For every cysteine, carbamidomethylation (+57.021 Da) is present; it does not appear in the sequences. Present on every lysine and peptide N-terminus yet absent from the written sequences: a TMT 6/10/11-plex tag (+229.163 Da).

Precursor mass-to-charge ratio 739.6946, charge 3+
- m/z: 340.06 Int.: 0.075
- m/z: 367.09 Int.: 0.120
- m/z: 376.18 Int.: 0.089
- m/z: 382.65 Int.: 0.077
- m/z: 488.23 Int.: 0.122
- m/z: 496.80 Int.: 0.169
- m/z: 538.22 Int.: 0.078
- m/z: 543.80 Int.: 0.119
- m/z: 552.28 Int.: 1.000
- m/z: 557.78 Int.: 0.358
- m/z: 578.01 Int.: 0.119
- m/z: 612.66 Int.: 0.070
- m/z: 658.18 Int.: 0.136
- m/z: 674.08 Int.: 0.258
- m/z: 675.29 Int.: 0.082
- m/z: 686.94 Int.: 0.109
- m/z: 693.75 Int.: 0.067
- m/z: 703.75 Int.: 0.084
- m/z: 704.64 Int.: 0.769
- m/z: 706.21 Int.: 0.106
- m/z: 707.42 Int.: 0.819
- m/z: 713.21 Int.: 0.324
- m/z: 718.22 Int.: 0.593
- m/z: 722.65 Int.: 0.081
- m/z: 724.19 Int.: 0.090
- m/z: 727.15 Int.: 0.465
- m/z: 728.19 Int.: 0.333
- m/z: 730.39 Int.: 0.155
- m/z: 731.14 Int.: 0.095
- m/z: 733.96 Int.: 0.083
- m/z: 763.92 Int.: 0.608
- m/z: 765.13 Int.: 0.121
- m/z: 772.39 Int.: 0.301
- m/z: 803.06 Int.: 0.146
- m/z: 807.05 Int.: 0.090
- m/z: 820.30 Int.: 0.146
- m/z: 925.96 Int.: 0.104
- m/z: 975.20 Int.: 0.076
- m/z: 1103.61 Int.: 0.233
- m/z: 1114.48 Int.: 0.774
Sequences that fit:
* HPNWPNQPDVEPESWR | confident
Modified residues: only the fixed ones; Chemical formula: C97[13C]4H142N27[15N]O29; Calculated monoisotopic mass: 2216.0602 Da; Error: +0.8 ppm; Protein match: F-box only protein 10 (Fbxo10, Q7TQF2); Protein's organism: Mus musculus; Order taken from the database: P2-N3, P5-N6, P8-D9, P12-R16
Explained peaks:
674.08: y5
803.06: y6
1114.48: y9
557.78: y9 2+
727.15: y12 2+
820.30: y13 2+
925.96: y15 2+
367.09: b1
578.01: b3
382.65: b4 2+
975.20: b6
488.23: b6 2+
552.28: b7 2+
658.18: b9 2+
707.42: b10 2+
772.39: b11 2+
612.66: y10-H2O 2+

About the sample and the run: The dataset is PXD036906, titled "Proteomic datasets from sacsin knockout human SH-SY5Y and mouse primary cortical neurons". Taxonomy: Mus musculus. The proteins had been digested by trypsin. Fragmentation = CID. MS2 resolution: low (0.5 m/z tolerance).